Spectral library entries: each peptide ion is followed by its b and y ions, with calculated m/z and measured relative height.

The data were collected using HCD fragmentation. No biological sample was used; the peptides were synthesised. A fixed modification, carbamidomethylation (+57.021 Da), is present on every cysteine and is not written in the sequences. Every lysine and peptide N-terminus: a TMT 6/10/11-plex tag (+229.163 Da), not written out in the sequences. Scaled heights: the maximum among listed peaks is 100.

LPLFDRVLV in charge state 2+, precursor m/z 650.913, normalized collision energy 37
    958.572, 97 y8
    861.519, 10 y7
    815.486, 16 b5
    748.435, 7 y6
    700.460, 11 b4
    601.367, 70 y5
    592.374, 9 b8++
    553.391, 20 b3
    535.832, 8 b7++
    486.340, 23 y4
    486.297, 17 b6++
    479.790, 2 y8++
    440.307, 3 b2
    343.254, 100 b1
    231.170, 16 y2
    118.086, 3 y1

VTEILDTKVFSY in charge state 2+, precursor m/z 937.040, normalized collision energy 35
    1544.841, 8 y11
    1201.667, 23 y8
    1088.583, 23 y7
    1001.572, 15 b7
    973.556, 62 y6
    900.524, 85 b6
    872.508, 15 y5
    846.503, 8 b11++
    802.987, 15 b10++
    785.497, 23 b5
    729.453, 46 b9++
    679.918, 46 b8++
    672.413, 54 b4
    559.329, 92 b3
    430.286, 31 b2
    329.239, 100 b1

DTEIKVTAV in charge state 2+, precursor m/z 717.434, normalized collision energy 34
    1144.698, 1 b6
    1089.672, 12 y8
    1045.629, 4 b5
    859.581, 10 y6
    746.497, 17 y5
    688.371, 36 b4
    658.895, 34 b8++
    623.376, 65 b7++
    575.287, 76 b3
    572.853, 64 b6++
    523.318, 100 b5++
    446.245, 18 b2
    345.197, 70 b1
    290.171, 1 y3
    189.123, 4 y2
    118.086, 1 y1

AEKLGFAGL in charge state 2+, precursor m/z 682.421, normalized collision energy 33
    1104.682, 2 b6
    1063.635, 7 y8
    957.613, 3 b5
    934.592, 8 y7
    900.592, 2 b4
    787.508, 5 b3
    616.874, 59 b8++
    588.363, 100 b7++
    577.334, 1 y6
    552.845, 81 b6++
    479.310, 26 b5++
    450.800, 24 b4++
    430.250, 11 b2
    301.207, 11 b1
    260.160, 3 y3
    189.123, 3 y2
    132.102, 1 y1

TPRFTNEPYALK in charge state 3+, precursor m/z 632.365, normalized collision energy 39
    1519.811, 1 b11
    1406.727, 2 b10
    1335.689, 3 b9
    1164.646, 1 y8
    1075.573, 10 b7
    1063.599, 2 y7
    949.556, 3 y6
    946.531, 5 b6
    832.488, 2 b5
    820.513, 60 y5
    782.938, 15 y11++
    760.409, 6 b11++
    723.460, 33 y4
    703.867, 25 b10++
    668.348, 28 b9++
    586.817, 35 b8++
    584.372, 3 b3
    560.397, 77 y3
    538.290, 71 b7++
    489.360, 68 y2
    473.769, 23 b6++
    416.748, 4 b5++
    410.760, 10 y5++
    376.276, 100 y1
    366.224, 1 b4++
    331.218, 41 b1
    292.690, 22 b3++

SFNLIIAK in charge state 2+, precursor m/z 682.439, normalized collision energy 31
    1047.676, 25 y7
    988.603, 25 b7
    917.566, 53 b6
    900.608, 28 y6
    804.482, 92 b5
    786.565, 25 y5
    691.398, 83 b4
    673.481, 65 y4
    578.314, 55 b3
    560.397, 100 y3
    464.271, 31 b2
    447.313, 85 y2
    376.276, 57 y1
    317.202, 43 b1

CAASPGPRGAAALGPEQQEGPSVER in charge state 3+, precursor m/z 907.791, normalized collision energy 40
    1695.830, 12 y17
    1567.771, 10 y15
    1496.734, 9 y14
    1466.774, 8 b14
    1425.697, 20 y13
    1409.752, 11 b13
    1312.613, 58 y12
    1296.668, 12 b12
    1255.591, 29 y11
    1166.586, 26 y24++
    1158.539, 9 y10
    1131.067, 9 y23++
    1095.549, 7 y22++
    1068.029, 10 b20++
    1052.032, 23 y21++
    1039.518, 14 b19++
    1029.496, 33 y9
    1003.506, 5 y20++
    974.997, 19 y19++
    910.967, 23 b17++
    901.437, 23 y8
    846.938, 37 b16++
    773.381, 57 b6
    733.890, 38 b14++
    705.380, 24 b13++
    648.838, 37 b12++
    644.336, 100 y6
    619.307, 72 b4
    613.319, 18 b11++
    587.315, 18 y5
    532.275, 48 b3
    513.771, 13 b8++
    490.262, 6 y4
    461.238, 26 b2
    390.201, 44 b1
    304.162, 14 y2
    294.161, 7 y5++
    175.119, 85 y1

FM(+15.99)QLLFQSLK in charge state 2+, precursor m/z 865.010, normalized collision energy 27
    964.603, 40 y6
    878.501, 60 b5
    851.519, 80 y5
    765.417, 40 b4
    704.450, 40 y4
    576.392, 60 y3
    524.274, 20 b2
    489.360, 40 y2
    377.239, 40 b1
    376.276, 100 y1

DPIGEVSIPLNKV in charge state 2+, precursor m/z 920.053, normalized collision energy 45
    927.498, 8 b7
    912.608, 1 y6
    840.466, 6 b6
    799.524, 17 y5
    741.398, 18 b5
    702.471, 3 y4
    612.355, 7 b4
    589.387, 8 y3
    555.334, 9 b3
    475.344, 9 y2
    442.250, 14 b2
    345.197, 100 b1

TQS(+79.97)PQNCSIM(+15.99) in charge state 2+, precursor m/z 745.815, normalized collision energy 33
    1325.576, 1 b9
    1212.492, 2 b8
    1125.460, 3 b7
    965.429, 14 b6
    865.354, 2 y7
    851.386, 20 b5
    640.243, 3 y5
    626.275, 4 b3
    526.200, 8 y4
    459.276, 10 b2
    366.169, 8 y3
    331.218, 3 b1
    279.137, 43 y2
    166.053, 100 y1

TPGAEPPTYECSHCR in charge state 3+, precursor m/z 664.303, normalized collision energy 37
    1306.530, 7 y10
    1209.478, 41 y9
    1112.425, 20 y8
    1011.377, 24 y7
    980.525, 3 b8
    848.314, 20 y6
    782.425, 2 b6
    719.271, 22 y5
    685.372, 100 b5
    653.769, 37 y10++
    605.242, 18 y9++
    559.241, 9 y4
    556.716, 5 y8++
    556.329, 45 b4
    506.192, 4 y7++
    485.292, 19 b3
    472.209, 6 y3
    360.139, 2 y5++
    335.150, 7 y2
    331.218, 36 b1
    175.119, 14 y1